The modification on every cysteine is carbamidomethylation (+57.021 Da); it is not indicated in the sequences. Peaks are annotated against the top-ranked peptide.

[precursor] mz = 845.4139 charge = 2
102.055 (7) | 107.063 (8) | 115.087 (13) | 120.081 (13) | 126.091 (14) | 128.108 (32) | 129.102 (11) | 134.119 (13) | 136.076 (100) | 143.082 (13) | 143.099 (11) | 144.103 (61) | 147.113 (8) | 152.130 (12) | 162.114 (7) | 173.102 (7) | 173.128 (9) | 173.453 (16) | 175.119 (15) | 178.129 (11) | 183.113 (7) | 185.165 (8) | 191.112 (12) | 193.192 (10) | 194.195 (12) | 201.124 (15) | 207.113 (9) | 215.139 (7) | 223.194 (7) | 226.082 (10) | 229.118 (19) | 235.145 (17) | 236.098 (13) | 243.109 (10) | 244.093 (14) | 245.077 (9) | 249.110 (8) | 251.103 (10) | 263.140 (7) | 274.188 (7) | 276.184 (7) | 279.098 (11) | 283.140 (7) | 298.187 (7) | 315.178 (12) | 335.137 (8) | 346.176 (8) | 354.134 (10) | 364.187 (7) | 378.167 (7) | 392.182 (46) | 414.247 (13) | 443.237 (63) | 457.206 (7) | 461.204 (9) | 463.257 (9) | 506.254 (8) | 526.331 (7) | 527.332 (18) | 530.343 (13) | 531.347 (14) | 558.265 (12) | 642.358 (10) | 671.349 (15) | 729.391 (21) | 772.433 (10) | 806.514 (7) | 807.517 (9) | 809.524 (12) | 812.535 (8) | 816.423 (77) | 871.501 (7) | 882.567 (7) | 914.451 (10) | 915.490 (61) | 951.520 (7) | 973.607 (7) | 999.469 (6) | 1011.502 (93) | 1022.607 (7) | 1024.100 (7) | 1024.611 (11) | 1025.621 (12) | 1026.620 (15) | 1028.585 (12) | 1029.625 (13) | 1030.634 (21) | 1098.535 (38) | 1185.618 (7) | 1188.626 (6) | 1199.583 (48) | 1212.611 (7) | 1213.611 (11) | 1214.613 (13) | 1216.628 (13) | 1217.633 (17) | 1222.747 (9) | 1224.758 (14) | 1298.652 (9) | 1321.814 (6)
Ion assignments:
175.119  y1 +R
443.237  y5
558.265  y6 +D
671.349  y7 +I
914.451  y9 +GW
1011.502  y10 +P
506.254  y10 2+
1098.535  y11 +S
1199.583  y12 +T
1298.652  y13 +V
229.118  b2 +ID
392.182  b3 +Y
201.124  a2
364.187  a3
378.167  internal DYV
136.076  imm Y
Shortlist:
1. IDYVTSPGWIDGPGGR - 99%
Elemental formula: C76H112N20O24
Calculated monoisotopic mass: 1688.8158 Da
Explained intensity: 32%
Backbone bonds with an ion: 10 of 15
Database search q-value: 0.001

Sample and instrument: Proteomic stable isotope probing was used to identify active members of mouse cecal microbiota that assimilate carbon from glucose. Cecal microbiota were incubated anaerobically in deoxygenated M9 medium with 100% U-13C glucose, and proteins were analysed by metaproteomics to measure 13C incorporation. Sample details: organism: mouse cecal microbiota; treatment: 100% U-13C glucose labelling; medium: deoxygenated M9 medium with 0.3 g/L sodium thioglycolate; setting: anaerobic incubation. Digestion: trypsin. Instrument = Orbitrap Fusion Lumos; fragmentation = HCD.